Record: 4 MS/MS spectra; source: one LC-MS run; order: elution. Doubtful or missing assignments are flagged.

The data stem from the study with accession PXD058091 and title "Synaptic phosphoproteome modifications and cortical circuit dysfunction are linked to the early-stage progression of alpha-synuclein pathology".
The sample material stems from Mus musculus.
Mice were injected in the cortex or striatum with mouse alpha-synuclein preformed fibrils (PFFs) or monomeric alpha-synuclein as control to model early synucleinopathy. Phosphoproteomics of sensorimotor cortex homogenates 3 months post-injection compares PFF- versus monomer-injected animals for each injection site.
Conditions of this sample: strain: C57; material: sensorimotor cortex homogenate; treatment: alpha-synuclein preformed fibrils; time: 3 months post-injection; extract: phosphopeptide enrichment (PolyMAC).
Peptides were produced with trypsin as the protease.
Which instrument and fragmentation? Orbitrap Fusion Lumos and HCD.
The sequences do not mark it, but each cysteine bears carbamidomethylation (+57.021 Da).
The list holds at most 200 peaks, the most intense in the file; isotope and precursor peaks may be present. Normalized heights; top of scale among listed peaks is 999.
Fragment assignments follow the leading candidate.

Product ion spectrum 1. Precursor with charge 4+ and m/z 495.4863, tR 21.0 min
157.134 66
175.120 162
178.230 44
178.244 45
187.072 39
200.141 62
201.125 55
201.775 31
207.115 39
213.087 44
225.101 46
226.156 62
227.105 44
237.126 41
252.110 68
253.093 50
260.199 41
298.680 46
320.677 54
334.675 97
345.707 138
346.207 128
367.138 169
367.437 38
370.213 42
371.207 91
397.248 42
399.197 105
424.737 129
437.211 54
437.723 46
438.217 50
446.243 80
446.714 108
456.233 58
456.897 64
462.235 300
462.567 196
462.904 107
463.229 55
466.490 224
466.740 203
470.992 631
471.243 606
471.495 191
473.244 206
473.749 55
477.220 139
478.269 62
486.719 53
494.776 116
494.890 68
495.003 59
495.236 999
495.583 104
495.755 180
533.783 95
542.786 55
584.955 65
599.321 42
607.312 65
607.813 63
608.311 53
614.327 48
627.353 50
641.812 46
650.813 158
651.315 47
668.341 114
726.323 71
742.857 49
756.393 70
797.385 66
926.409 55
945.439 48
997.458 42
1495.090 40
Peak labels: 260.199 (y2) | 334.675 (b6-H3PO4²⁺) | 371.207 (b3) | 399.197 (b7-H3PO4²⁺) | 470.992 (precursor-H3PO4⁴⁺) | 471.243 (precursor-H3PO4⁴⁺+i) | 471.495 (precursor-H3PO4⁴⁺+2i) | 478.269 (y8²⁺) | 533.783 (y9-H2O²⁺) | 542.786 (y9²⁺) | 607.312 (y10²⁺) | 607.813 (y10²⁺+i) | 608.311 (y10²⁺+2i) | 627.353 (y5) | 668.341 (b6-H3PO4) | 742.857 (b13-H3PO4²⁺) | 756.393 (y6) | 797.385 (b7-H3PO4) | 997.458 (b9-H3PO4)
Sequence: RVDLS(ph)DEEAKETEHLK
P(correct): 0.99
Modifications: phosphorylation on S5
Chemical formula: C79H132N23O34P
Theoretical neutral mass: 1977.9045 Da
Precursor mass error: +5.9 ppm
Species: Mus musculus

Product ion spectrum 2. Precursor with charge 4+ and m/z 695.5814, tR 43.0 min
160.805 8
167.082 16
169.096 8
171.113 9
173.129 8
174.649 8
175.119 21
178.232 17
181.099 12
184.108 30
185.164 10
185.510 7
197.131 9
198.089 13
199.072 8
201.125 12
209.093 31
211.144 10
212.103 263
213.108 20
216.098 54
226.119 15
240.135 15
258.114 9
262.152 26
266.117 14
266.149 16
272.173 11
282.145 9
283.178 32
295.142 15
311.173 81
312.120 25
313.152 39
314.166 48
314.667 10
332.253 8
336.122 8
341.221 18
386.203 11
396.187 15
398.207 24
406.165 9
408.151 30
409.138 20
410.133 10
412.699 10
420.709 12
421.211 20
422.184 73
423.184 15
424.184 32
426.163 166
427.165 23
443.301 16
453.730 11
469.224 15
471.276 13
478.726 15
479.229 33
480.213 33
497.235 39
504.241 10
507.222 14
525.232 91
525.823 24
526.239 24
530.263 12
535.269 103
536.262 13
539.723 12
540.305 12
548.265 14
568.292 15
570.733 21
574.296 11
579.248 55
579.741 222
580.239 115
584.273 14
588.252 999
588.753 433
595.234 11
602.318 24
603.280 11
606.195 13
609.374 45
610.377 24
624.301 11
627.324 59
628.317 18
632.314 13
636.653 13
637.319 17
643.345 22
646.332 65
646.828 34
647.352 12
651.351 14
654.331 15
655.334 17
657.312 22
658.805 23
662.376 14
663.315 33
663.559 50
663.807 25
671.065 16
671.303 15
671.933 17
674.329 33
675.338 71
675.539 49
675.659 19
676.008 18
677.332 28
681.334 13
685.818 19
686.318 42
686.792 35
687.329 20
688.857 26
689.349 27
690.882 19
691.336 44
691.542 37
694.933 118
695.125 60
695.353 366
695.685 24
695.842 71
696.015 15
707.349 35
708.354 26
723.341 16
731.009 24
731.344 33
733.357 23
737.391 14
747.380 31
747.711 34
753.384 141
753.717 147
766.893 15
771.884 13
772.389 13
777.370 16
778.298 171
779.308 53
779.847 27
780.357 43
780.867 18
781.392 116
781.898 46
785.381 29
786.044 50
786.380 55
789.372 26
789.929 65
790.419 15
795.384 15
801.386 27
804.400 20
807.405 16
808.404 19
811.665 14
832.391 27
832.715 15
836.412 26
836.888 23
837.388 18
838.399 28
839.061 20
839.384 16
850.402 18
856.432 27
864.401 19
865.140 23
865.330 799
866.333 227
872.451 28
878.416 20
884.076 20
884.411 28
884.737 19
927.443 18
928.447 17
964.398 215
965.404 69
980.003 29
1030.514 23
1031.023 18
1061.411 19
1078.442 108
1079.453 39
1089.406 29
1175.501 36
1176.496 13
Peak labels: 175.119 (y1) | 181.099 (a2) | 209.093 (b2) | 272.173 (y2) | 314.166 (y6²⁺) | 314.667 (y6²⁺+i) | 396.187 (a4) | 424.184 (b4) | 530.263 (y5) | 568.292 (y12²⁺) | 627.324 (y6) | 632.314 (y13²⁺) | 657.312 (y19³⁺) | 681.334 (y7-NH3) | 686.318 (y20³⁺) | 688.857 (y14²⁺) | 723.341 (b7) | 781.392 (y16²⁺) | 781.898 (y16²⁺+i) | 786.044 (y23³⁺) | 786.380 (y23³⁺+i) | 856.432 (y9) | 872.451 (y18-H3PO4²⁺) | 980.003 (y20-H3PO4²⁺) | 1030.514 (y21-H3PO4²⁺) | 1031.023 (y21-H3PO4²⁺+i)
Sequence: (pyro)-QPSQPTTSQS(ph)LGQLQAHAASAPGSNPR
P(correct): 0.80
Alternatives: (pyro)-QPSQPTTS(ph)QSLGQLQAHAASAPGSNPR 0.10

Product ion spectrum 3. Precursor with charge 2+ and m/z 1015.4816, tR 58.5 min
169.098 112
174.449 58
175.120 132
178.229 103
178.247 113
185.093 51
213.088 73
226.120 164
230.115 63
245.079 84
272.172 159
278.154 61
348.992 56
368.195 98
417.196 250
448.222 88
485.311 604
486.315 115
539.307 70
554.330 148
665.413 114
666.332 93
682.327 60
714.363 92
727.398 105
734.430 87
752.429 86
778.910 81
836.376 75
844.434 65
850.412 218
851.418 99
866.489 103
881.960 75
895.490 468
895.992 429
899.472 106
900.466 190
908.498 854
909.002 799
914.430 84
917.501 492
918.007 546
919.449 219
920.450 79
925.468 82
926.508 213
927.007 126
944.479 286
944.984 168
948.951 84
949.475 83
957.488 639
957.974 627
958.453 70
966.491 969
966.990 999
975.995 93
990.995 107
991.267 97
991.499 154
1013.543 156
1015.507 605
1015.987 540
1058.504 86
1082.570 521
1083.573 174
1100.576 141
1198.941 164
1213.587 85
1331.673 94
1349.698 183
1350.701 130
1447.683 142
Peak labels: 226.120 (int PGA) | 417.196 (b3) | 485.311 (y5) | 486.315 (y5+i) | 554.330 (y6-H3PO4) | 714.363 (b6) | 752.429 (y8-H3PO4) | 850.412 (y8) | 851.418 (y8+i) | 900.466 (b8) | 966.491 (precursor-H3PO4²⁺) | 966.990 (precursor-H3PO4²⁺+i) | 1013.543 (b9) | 1082.570 (b10-H3PO4) | 1083.573 (b10-H3PO4+i) | 1447.683 (b13-H3PO4)
Sequence: MERPSISVIS(ph)PTS(ph)PGALK
P(correct): 0.85
Modifications: phosphorylation on S10 and phosphorylation on S13
Chemical formula: C81H142N22O32P2S
Theoretical neutral mass: 2028.9356 Da
Precursor mass error: +6.4 ppm
Species: Mus musculus

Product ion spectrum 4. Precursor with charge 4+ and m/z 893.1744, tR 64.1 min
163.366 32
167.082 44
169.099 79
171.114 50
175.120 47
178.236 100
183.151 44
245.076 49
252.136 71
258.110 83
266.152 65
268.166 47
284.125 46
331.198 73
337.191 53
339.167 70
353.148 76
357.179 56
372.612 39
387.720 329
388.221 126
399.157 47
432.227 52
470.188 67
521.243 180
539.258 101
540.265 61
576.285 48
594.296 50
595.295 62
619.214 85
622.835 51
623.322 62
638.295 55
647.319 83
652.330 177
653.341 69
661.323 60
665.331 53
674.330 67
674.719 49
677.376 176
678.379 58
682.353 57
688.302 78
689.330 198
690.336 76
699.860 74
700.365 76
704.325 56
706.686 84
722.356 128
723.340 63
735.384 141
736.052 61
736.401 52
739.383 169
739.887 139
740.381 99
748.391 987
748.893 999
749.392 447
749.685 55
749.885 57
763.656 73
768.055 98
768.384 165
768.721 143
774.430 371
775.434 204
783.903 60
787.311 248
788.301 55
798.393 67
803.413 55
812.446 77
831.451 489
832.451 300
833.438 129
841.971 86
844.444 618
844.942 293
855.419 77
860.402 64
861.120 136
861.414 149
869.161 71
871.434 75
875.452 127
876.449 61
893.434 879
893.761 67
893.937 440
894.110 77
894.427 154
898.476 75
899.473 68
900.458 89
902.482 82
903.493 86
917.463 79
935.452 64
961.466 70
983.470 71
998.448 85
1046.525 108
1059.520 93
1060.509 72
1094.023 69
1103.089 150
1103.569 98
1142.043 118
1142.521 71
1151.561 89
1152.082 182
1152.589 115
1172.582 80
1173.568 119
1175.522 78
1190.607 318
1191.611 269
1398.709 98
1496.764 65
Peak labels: 175.120 (y1) | 252.136 (int PPG) | 258.110 (b2) | 266.152 (int PPA) | 284.125 (int PAD) | 337.191 (int PPAA) | 339.167 (b3-H2O) | 357.179 (b3) | 387.720 (y8²⁺) | 388.221 (y8²⁺+i) | 619.214 (int PADS(ph)PA) | 622.835 (y14²⁺) | 677.376 (y7) | 678.379 (y7+i) | 699.860 (y16²⁺) | 700.365 (y16²⁺+i) | 739.383 (y17-H2O²⁺) | 739.887 (y17-H2O²⁺+i) | 748.391 (y17²⁺) | 748.893 (y17²⁺+i) | 749.392 (y17²⁺+2i) | 774.430 (y8) | 775.434 (y8+i) | 783.903 (y18²⁺) | 831.451 (y9) | 832.451 (y9+i) | 875.452 (b9-H3PO4) | 876.449 (b9-H3PO4+i) | 902.482 (y10) | 903.493 (y10+i) | 1046.525 (y12) | 1175.522 (b11) | 1190.607 (b12-H3PO4) | 1191.611 (b12-H3PO4+i) | 1398.709 (y16)
Sequence: EQVVT(ph)PPAASDIPADS(ph)PAPAPPGPTGSAGPPGPPGPR
P(correct): 0.80
Alternatives: EQVVTPPAAS(ph)DIPADS(ph)PAPAPPGPTGSAGPPGPPGPR 0.10
Species: Mus musculus